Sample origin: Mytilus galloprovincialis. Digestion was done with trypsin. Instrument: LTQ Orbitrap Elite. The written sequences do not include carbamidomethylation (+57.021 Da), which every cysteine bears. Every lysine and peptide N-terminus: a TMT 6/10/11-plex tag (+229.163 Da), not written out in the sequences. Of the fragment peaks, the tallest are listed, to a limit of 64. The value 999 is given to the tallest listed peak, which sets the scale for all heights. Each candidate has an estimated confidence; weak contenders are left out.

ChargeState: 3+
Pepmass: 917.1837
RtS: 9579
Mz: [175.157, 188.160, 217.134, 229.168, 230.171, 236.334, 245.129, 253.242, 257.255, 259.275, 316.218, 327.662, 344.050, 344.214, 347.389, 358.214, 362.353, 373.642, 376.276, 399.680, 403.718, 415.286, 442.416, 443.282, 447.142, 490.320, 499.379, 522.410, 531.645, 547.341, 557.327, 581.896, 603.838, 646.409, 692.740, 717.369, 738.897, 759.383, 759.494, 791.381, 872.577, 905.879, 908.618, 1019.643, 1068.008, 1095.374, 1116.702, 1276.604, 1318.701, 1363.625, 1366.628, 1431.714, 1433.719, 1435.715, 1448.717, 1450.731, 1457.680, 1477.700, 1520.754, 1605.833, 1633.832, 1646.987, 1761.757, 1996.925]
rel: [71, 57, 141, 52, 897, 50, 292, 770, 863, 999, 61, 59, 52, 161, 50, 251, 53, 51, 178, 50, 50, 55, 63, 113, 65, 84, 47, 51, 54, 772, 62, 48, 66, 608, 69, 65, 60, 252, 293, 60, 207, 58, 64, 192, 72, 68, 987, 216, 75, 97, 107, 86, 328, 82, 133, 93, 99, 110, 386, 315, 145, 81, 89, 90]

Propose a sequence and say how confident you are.
NVNSDKSDDSIPFLLVGNK
Estimated confidence: very strong

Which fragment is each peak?
217.13 = internal PF-CO, 230.17 = tag ion, 245.13 = internal PF, 316.22 = a1, 344.21 = b1, 358.21 = internal IPF, 376.28 = y1, 415.29 = a2, 443.28 = b2, 490.32 = y2, 547.34 = y3, 557.33 = b3, 646.41 = y4, 717.37 = b9(2+), 759.38 = b5, 759.49 = y5, 872.58 = y6, 1019.64 = y7, 1116.70 = y8, 1318.70 = b8, 1433.72 = b9, 1520.75 = b10, 1633.83 = b11

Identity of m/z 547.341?
The identity of the m/z 547.341 peak is y3: the last 3 residues (GNK), charge 1+.

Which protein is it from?
small monomeric GTPase (MGAL_10B004323, A0A8B6BL53), residues 128 to 146.